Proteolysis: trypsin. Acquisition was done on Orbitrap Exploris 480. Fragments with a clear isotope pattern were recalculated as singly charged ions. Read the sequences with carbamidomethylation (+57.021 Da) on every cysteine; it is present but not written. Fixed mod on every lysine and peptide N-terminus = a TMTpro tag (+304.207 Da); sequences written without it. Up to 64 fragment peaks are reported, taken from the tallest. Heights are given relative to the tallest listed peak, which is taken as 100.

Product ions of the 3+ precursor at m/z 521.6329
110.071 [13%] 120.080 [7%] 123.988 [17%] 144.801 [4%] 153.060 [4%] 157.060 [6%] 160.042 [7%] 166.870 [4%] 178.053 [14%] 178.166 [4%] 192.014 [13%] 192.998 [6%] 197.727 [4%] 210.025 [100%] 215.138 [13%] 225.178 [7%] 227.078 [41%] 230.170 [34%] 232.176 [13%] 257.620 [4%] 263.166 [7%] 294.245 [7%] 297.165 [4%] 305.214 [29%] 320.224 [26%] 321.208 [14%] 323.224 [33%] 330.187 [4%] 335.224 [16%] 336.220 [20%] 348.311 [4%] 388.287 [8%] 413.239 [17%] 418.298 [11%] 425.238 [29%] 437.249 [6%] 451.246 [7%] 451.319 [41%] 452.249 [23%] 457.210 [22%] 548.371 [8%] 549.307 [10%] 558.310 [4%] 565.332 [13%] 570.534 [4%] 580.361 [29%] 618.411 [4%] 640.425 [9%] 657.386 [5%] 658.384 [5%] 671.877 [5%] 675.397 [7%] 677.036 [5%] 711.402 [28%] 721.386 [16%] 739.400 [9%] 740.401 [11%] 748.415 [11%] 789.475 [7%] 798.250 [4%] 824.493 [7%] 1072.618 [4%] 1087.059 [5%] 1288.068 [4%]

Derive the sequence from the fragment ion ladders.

From precursor m/z 521.6329 and charge 3+, the neutral mass comes to 1561.877 Da.

Beginning at water plus a proton (19.018), read the y ions from the C-terminus:
y1 451.319: +432.301 = K(+304.21)
y2 580.361: +129.042 = E
y3 711.402: +131.041 = M
y4 824.493: +113.091 = L/I
The whole peptide (MH+) lies 738.39 above the last y ion, matching unidentified residues

b-ion ladder, read starting at the N-terminus, from a single proton (1.007):
b1 452.249: +451.242 = M(+15.99) with the terminal +304.21
b2 565.332: +113.083 = L/I
b4 739.400: +174.068 = maybe S + S

What the steps support is M[Oxidation]L(174.068 Da)LMEK; they leave the rest open. L stands for leucine or isoleucine, which have the same mass.

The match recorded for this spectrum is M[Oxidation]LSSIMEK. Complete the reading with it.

174.068 Da is SS, whose residues add up to 174.064.
The peptide's calculated mass is 1561.870 Da.

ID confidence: 99%
Ion assignments: 305.21 is whole tag, 451.32 is y1, 452.25 is b1, 565.33 is b2, 580.36 is y2, 675.40 is b4-CH4SO, 711.40 is y3, 721.39 is b4-H2O, 739.40 is b4, 824.49 is y4